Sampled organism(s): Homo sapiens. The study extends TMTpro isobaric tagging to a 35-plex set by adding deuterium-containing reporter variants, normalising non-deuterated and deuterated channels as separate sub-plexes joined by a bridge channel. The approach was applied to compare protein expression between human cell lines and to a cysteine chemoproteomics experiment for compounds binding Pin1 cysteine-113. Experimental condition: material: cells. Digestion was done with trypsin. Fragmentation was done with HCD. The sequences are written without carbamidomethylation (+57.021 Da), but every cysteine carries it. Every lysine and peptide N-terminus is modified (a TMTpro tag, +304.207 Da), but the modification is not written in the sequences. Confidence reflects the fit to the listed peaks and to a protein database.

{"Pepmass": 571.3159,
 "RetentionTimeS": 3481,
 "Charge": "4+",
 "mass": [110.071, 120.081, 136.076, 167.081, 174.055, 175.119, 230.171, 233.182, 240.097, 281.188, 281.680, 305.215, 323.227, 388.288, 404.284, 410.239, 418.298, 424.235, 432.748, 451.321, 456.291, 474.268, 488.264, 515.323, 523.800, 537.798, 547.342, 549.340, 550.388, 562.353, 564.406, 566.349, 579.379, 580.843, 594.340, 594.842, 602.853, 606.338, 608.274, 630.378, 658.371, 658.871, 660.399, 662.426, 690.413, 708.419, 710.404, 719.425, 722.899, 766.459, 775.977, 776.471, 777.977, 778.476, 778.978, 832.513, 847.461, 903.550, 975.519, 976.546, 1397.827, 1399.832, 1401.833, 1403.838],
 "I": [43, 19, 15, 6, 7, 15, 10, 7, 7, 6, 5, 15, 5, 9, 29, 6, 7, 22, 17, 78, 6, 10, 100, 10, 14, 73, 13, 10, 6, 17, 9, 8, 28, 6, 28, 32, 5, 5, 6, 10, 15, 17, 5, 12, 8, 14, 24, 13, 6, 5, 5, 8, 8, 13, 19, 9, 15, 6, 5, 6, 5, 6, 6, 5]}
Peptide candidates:
1) LEYHQVIQQMEQK, probability 99%
Modifications: only the fixed ones | Elemental formula: C89[13C]14H166N22[15N]4O29S | Matched intensity: 60% | Bond coverage: 11 of 12 | Precursor neutral mass: 2281.234 Da | Residues whose order the peaks leave open: Q9-M10
Labelled peaks: {"110.071": "imm. H", "136.076": "imm. Y", "281.680": "y2-NH3++", "305.215": "whole tag", "418.298": "b1", "424.235": "b4++", "451.321": "y1", "488.264": "b5++", "537.798": "b6++", "547.342": "b2", "562.353": "y2-NH3", "579.379": "y2", "594.340": "b7++", "594.842": "b7++ M+1", "658.371": "b8++", "658.871": "b8++ M+1", "690.413": "y3-H2O", "708.419": "y3", "710.404": "b3", "847.461": "b4", "975.519": "b5"}